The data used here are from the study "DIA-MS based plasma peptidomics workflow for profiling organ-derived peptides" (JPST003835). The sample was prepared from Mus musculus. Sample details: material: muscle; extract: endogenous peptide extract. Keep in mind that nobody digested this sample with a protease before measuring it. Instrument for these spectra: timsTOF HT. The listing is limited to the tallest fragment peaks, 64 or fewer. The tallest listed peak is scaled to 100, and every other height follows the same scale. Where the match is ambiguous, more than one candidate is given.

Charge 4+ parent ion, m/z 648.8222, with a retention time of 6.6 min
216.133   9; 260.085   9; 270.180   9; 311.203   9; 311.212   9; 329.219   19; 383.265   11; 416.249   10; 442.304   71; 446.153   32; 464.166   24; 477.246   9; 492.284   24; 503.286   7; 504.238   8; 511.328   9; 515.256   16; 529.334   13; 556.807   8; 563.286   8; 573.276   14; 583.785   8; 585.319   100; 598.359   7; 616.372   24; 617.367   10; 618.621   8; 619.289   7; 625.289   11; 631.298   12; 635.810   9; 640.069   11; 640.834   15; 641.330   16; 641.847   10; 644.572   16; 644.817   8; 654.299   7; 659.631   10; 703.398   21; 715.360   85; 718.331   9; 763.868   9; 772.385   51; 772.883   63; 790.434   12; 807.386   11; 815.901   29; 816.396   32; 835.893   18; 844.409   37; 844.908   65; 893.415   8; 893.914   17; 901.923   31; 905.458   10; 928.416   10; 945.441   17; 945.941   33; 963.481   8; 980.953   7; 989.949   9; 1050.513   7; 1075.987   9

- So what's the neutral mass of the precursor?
  (m/z − 1.00728) × 4 = 2591.260 Da.

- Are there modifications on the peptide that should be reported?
  No modifications to list.

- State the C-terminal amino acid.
  Lysine, symbol K.

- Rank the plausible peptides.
  1. SKIISSSSDGSNMEGESSYSKRKK 0.99

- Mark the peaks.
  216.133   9 [b2]; 260.085   9 [n/a]; 270.180   9 [n/a]; 311.203   9 [n/a]; 311.212   9 [b3-H2O]; 329.219   19 [b3]; 383.265   11 [n/a]; 416.249   10 [n/a]; 442.304   71 [b4]; 446.153   32 [n/a]; 464.166   24 [n/a]; 477.246   9 [y12 3+]; 492.284   24 [y8 2+]; 503.286   7 [n/a]; 504.238   8 [n/a]; 511.328   9 [b5-H2O]; 515.256   16 [y13 3+]; 529.334   13 [b5]; 556.807   8 [y9 2+]; 563.286   8 [n/a]; 573.276   14 [b12-H2O 2+]; 583.785   8 [n/a]; 585.319   100 [y10 2+]; 598.359   7 [b6-H2O]; 616.372   24 [b6]; 617.367   10 [n/a]; 618.621   8 [n/a]; 619.289   7 [n/a]; 625.289   11 [n/a]; 631.298   12 [n/a]; 635.810   9 [n/a]; 640.069   11 [n/a]; 640.834   15 [y11-H2O 2+]; 641.330   16 [y11-NH3 2+]; 641.847   10 [n/a]; 644.572   16 [precursor-NH3 4+]; 644.817   8 [precursor-NH3 4+ iso1]; 654.299   7 [n/a]; 659.631   10 [y18 3+]; 703.398   21 [b7]; 715.360   85 [y12 2+]; 718.331   9 [n/a]; 763.868   9 [y13-NH3 2+]; 772.385   51 [y13 2+]; 772.883   63 [y13 2+ iso1]; 790.434   12 [b8]; 807.386   11 [y14-NH3 2+]; 815.901   29 [y14 2+]; 816.396   32 [y14 2+ iso1]; 835.893   18 [y15-NH3 2+]; 844.409   37 [y15 2+]; 844.908   65 [y15 2+ iso1]; 893.415   8 [y16-NH3 2+]; 893.914   17 [y16-NH3 2+ iso1]; 901.923   31 [y16 2+]; 905.458   10 [b9]; 928.416   10 [n/a]; 945.441   17 [y17 2+]; 945.941   33 [y17 2+ iso1]; 963.481   8 [n/a]; 980.953   7 [n/a]; 989.949   9 [n/a]; 1050.513   7 [n/a]; 1075.987   9 [y20 2+]

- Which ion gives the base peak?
  The ion y10 2+ accounts for m/z 585.319: the last 10 residues (GESSYSKRKK), charge 2+.

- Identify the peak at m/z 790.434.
  mz=790.434; ion=b8; description=the first 8 residues (SKIISSSS), charge 1+

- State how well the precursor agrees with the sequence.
  That is an error of +3.8 ppm, since the calculated m/z is 648.8197.